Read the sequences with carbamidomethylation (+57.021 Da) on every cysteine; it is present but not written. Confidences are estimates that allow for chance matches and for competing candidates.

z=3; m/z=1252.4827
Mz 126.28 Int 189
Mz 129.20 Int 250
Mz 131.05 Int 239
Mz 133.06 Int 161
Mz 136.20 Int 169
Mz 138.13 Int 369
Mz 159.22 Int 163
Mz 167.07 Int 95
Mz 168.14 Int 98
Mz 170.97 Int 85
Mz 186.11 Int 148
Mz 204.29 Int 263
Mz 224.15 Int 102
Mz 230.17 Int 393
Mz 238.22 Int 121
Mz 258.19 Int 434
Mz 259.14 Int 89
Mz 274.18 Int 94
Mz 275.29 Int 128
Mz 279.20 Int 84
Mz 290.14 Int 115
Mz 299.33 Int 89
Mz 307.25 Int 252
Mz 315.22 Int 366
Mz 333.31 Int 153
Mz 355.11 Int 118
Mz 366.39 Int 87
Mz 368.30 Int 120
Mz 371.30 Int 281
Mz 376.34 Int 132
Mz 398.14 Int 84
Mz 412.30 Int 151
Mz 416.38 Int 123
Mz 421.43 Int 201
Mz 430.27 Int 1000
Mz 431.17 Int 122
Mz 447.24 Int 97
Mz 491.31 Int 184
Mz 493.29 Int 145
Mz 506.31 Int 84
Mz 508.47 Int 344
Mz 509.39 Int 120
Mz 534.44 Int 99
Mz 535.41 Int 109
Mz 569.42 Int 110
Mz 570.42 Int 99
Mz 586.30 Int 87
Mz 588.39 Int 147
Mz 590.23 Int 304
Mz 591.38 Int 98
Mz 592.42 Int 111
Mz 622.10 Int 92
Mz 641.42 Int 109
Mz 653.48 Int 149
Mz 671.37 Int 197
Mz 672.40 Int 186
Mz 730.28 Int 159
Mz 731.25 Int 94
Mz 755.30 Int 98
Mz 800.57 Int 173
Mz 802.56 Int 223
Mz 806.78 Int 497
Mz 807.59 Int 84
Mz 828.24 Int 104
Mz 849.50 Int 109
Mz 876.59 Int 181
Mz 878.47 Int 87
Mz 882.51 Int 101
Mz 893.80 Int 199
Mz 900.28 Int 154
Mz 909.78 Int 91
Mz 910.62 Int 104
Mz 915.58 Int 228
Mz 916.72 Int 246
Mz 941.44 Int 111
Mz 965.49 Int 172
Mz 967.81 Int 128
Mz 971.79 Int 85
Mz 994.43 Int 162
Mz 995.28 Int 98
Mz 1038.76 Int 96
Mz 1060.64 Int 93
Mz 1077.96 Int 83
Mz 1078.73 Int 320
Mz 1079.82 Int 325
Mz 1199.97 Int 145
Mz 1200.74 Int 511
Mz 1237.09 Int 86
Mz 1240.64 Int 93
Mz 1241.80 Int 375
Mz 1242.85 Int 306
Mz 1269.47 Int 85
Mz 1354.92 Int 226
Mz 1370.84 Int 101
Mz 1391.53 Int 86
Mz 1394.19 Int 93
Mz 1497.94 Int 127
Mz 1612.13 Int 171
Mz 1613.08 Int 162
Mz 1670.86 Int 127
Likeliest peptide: GTPCGDCPDYCEDKLCTNPCLYYDEYSNCK with an M+1 precursor
Est. probability: 65%
Other candidates: GTPCGDCPDYCEDKLCTN[Deamidated]PCLYYDEYSNCK 25%
Deamidation and a 13C precursor both add about 1 Da.
Organism: Sus scrofa
Precursor neutral mass: 3754.426 Da (M+1 peak)
Fragment ions (best match):
y2	307.25
y3	421.43
y4	508.47
y5	671.37
y6	800.57
y7	915.58
y8	1078.73
y9	1241.80
y10	1354.92
y12++	806.78
y20+++	878.47
b2	159.22
b4	416.38
b6	588.39
y5-H2O	653.48
y8-H2O	1060.64
imm Y	136.20
y4 isotope	509.39
y9 isotope	1242.85

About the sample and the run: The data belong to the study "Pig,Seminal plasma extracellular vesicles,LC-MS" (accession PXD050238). Species: Sus scrofa domesticus. The sample: strain: Yorkshire; material: seminal plasma extracellular vesicles; extract: ultracentrifugation-isolated vesicles, urea lysis, FASP trypsin digest. enzyme=trypsin. How were the spectra acquired? On Orbitrap Fusion, using HCD. The fragment scans are low resolution (about ±0.5 m/z).